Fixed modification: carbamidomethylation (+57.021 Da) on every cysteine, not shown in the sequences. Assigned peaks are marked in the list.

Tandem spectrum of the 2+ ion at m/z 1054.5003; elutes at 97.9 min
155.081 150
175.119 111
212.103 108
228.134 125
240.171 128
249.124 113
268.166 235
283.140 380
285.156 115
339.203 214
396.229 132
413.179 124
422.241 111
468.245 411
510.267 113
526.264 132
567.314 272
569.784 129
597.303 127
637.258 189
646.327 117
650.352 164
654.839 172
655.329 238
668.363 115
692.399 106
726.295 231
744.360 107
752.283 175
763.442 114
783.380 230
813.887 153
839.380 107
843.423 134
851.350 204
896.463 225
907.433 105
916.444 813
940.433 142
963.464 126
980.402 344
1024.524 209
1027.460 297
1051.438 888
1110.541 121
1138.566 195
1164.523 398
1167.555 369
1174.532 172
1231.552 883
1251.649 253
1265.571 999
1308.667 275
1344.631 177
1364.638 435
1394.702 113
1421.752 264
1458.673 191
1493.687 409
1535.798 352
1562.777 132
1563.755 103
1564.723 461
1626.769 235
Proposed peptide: unassigned
Precursor neutral mass: 2106.986 Da

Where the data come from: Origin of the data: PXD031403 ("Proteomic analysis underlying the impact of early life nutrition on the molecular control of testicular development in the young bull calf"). This sample is of Bos taurus origin. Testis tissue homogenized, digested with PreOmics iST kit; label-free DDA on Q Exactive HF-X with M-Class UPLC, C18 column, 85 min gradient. Sample details: material: testes parenchyma. The digesting enzyme was trypsin. Fragmented using HCD.